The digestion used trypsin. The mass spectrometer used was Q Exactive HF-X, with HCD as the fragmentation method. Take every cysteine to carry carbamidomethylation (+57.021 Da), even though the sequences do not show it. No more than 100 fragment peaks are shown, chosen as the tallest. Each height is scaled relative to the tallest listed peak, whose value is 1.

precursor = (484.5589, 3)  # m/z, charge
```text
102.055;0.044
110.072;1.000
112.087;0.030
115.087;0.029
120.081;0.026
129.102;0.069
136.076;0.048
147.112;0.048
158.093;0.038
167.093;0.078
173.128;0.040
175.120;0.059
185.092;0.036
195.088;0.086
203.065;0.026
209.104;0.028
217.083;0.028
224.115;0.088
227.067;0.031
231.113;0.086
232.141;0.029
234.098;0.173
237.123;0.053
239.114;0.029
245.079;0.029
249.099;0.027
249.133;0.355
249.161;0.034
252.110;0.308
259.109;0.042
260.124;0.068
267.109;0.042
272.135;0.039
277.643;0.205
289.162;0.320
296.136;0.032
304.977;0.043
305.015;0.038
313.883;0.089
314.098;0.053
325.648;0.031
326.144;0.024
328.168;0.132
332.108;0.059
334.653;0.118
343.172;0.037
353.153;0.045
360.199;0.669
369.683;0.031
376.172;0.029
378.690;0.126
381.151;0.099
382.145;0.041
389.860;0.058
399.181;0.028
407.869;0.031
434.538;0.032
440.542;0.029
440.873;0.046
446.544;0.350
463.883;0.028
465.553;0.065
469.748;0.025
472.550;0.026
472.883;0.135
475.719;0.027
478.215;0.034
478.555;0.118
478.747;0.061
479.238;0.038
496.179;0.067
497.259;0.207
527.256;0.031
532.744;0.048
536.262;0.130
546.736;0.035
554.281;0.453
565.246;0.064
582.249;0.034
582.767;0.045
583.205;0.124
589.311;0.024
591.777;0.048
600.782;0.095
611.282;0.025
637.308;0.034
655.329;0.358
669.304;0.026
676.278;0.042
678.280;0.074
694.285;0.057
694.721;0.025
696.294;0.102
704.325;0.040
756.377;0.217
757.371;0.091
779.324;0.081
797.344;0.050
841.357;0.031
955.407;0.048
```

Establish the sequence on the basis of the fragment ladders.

The precursor appears at m/z 484.5589 with charge 3+; its neutral mass is 1450.655 Da.

y series | from C-terminus | start H2O + H+ (19.018):
y1 175.120: +156.102 = R
y2 232.141: +57.021 = G
y3 289.162: +57.021 = G
y4 360.199: +71.037 = A
y5 497.259: +137.060 = H
y6 554.281: +57.022 = G
y7 655.329: +101.048 = T
y8 756.377: +101.048 = T
From the last y ion to the intact peptide (MH+): 695.29 = an unassigned stretch

b series (read from the N-terminus; start 1.007, a proton):
b ion 252.110: +251.103 = a mass that would fit H + N
b ion 381.151: +129.041 = E
b ion 496.179: +115.028 = D
b ion 583.205: +87.026 = S
b ion 696.294: +113.089 = L/I
b ion 797.344: +101.050 = T
b ion 955.407: +158.063 = a mass that would fit A + S, or G + T

Together the steps give (251.103 Da)EDSLTTGHAGGR, with each open stretch written as its mass. I and L are not distinguished.

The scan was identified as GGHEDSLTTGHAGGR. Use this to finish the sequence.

The gap of 251.103 is GGH, calculated 251.102.
Total: 1450.655 Da calculated, 1450.655 Da from the precursor.

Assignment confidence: 99%
Peak identities: {"y1": 175.120, "y2": 232.141, "y3": 289.162, "y4": 360.199, "y5": 497.259, "y5^2+": 249.133, "y6": 554.281, "y6^2+": 277.643, "y7": 655.329, "y7^2+": 328.168, "y8": 756.377, "y8^2+": 378.690, "y10^2+": 478.747, "y11^2+": 536.262, "y12^2+": 600.782, "y13^2+": 669.304, "y13^3+": 446.544, "y14^3+": 465.553, "b3": 252.110, "b4": 381.151, "b5": 496.179, "b6": 583.205, "b7": 696.294, "b8": 797.344, "b8^2+": 399.181, "b10": 955.407, "b10^2+": 478.215, "b11^2+": 546.736, "b12^2+": 582.249, "y1-NH3": 158.093, "y3-NH3": 272.135, "y4-NH3": 343.172, "y7-H2O": 637.308, "y8-H2O^2+": 369.683, "y10-H2O^2+": 469.748, "y11-H2O^2+": 527.256, "y12-H2O^2+": 591.777, "b3-H2O": 234.098, "b7-H2O": 678.280, "b8-H2O": 779.324, "a3": 224.115, "precursor-H2O^3+": 478.555, "internal GH-CO": 167.093, "internal GH": 195.088, "internal DS": 203.065, "internal HA": 209.104, "internal ED-CO": 217.083, "internal ED-H2O": 227.067, "internal HE-CO": 239.114, "internal ED": 245.079, "internal HE-H2O": 249.099, "internal TTG": 260.124, "internal HE": 267.109, "internal TGH": 296.136, "internal EDS-H2O": 314.098, "internal EDS": 332.108, "Imm-E": 102.055, "Imm-H": 110.072, "Imm-R-NH3": 112.087}